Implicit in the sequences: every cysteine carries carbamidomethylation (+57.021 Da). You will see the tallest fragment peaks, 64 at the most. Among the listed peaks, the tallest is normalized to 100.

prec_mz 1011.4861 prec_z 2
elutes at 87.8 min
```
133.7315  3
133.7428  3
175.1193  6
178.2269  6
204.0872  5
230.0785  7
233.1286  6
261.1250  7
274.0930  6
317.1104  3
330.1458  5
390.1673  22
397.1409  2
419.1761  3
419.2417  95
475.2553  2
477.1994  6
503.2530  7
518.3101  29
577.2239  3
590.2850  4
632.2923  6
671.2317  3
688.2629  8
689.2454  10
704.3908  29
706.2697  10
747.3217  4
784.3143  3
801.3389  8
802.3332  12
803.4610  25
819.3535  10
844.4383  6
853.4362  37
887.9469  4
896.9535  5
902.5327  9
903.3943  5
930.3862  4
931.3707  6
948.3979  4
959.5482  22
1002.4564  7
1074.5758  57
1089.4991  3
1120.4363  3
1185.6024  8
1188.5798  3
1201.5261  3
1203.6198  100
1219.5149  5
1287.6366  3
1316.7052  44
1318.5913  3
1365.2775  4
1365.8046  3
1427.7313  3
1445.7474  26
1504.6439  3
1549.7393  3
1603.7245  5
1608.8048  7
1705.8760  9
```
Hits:
1. DNSPYEIEN[+0.9840]GVVWVPFR 99%
Modified residues: deamidation on N9; Molecular formula: C93H132N22O29; Observed mass: 2020.958 Da; Order not shown by the fragments: D1-N2, P15-F16
Identified fragments:
y1	175.1193
y3	419.2417
y4	518.3101
y5	704.3908
y6	803.4610
y7	902.5327
y8	959.5482
y9	1074.5758
y10	1203.6198
y11	1316.7052
y12	1445.7474
y13	1608.8048
y14	1705.8760
y14 2+	853.4362
y15 2+	896.9535
b2	230.0785
b3	317.1104
b5	577.2239
b6	706.2697
b7	819.3535
b8	948.3979
b11	1219.5149
b12	1318.5913
b14	1603.7245
y10-H2O	1185.6024
y12-H2O	1427.7313
y14-H2O 2+	844.4383
y15-H2O 2+	887.9469
b4-NH3	397.1409
b6-H2O	688.2629
b6-NH3	689.2454
b7-H2O	801.3389
b7-NH3	802.3332
b8-H2O	930.3862
b8-NH3	931.3707
internal PY-CO	233.1286
internal PY	261.1250
internal PYE	390.1673
internal SPYE	477.1994
internal PYEI	503.2530
internal PYEIE	632.2923
internal PYEIEN[+0.9840]	747.3217

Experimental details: Protease: trypsin. Measured on Orbitrap Fusion Lumos (HCD).